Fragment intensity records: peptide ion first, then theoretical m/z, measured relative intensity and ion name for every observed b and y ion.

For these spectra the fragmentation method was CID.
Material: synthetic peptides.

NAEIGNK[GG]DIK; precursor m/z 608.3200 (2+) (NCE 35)
186.087 130 b2
260.197 180 y2
315.130 360 b3
375.224 60 y3
394.717 10 y6(2+)
428.214 150 b4
451.259 50 y7(2+)
478.725 10 b8(2+)
485.235 20 b5
515.780 190 y8(2+)
535.267 20 b9(2+)
551.299 200 y9(2+)
599.278 190 b6
617.362 60 y4
731.405 110 y5
788.426 999 y6
841.416 30 b7
901.510 579 y7
956.443 220 b8
1030.553 190 y8
1069.527 100 b9

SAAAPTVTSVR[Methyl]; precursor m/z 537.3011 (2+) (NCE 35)
159.076 30 b2
230.114 190 b3
301.151 330 b4
375.235 30 y3
387.229 190 y7(2+)
398.203 10 b5
422.748 100 y8(2+)
458.267 80 y9(2+)
476.283 90 y4
499.251 10 b6
575.351 20 y5
598.320 40 b7
676.399 20 y6
699.367 20 b8
773.452 999 y7
844.489 70 y8
915.526 70 y9

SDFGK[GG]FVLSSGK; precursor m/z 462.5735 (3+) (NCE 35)
203.066 80 b2
204.134 20 y2
246.145 80 y5(2+)
291.166 70 y3
295.679 70 y6(2+)
325.151 50 b5(2+)
350.135 50 b3
369.213 90 y7(2+)
378.198 400 y4
398.685 100 b6(2+)
407.156 30 b4
448.219 589 b7(2+)
491.282 999 y5
504.761 170 b8(2+)
518.793 150 y9(2+)
548.277 40 b9(2+)
590.351 120 y6
591.793 50 b10(2+)
592.327 400 y10(2+)
649.294 100 b5
649.841 50 y11(2+)
737.419 40 y7
796.362 70 b6
895.431 50 b7

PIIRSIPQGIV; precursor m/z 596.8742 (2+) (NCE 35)
211.144 20 b2
231.170 10 y2
288.192 10 y3
324.228 20 b3
453.282 90 b8(2+)
480.329 60 b4
481.793 589 b9(2+)
513.303 430 y5
538.335 999 b10(2+)
567.361 20 b5
680.445 490 b6
713.419 10 y7
777.498 10 b7
869.520 10 y8
905.557 50 b8
962.578 110 b9
982.604 20 y9
1075.662 10 b10

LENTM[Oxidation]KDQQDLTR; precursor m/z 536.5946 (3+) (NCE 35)
243.134 130 b2
276.167 10 y2
357.177 20 b3
389.251 30 y3
424.695 20 b7(2+)
458.225 10 b4
488.724 40 b8(2+)
502.262 50 y8(2+)
504.278 100 y4
552.753 30 b9(2+)
575.780 70 y9(2+)
605.260 10 b5
610.267 30 b10(2+)
626.304 120 y10(2+)
632.336 60 y5
683.325 999 y11(2+)
747.846 130 y12(2+)

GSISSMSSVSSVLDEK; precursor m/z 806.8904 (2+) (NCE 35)
258.145 80 b3
276.155 110 y2
345.177 60 b4
391.182 330 y3
432.209 40 b5
482.253 20 y9(2+)
504.266 380 y4
563.249 120 b6
591.290 20 y11(2+)
603.335 140 y5
634.806 20 y12(2+)
650.281 50 b7
678.322 130 y13(2+)
690.367 519 y6
734.864 40 y14(2+)
737.313 70 b8
777.399 999 y7
778.380 500 y15(2+)
836.382 140 b9
876.467 250 y8
923.414 170 b10
963.499 380 y9
1010.446 70 b11
1050.531 579 y10
1109.514 90 b12
1181.572 180 y11
1222.598 140 b13
1268.604 120 y12
1337.625 130 b14
1355.636 90 y13
1466.668 60 b15
1468.720 30 y14

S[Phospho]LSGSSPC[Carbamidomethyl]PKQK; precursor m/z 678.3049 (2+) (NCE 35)
275.171 60 y2
281.090 50 b2
368.122 50 b3
379.205 40 y6(2+)
403.266 10 y3
422.721 20 y7(2+)
425.143 40 b4
466.237 60 y8(2+)
494.748 200 y9(2+)
500.319 410 y4
512.175 40 b5
538.264 999 y10(2+)
594.806 639 y11(2+)
599.207 20 b6
605.252 40 b11(2+)
660.350 500 y5
757.403 480 y6
844.435 270 y7
856.291 30 b8
931.467 60 y8
988.488 200 y9
1075.520 20 y10
1081.438 30 b10
1209.497 40 b11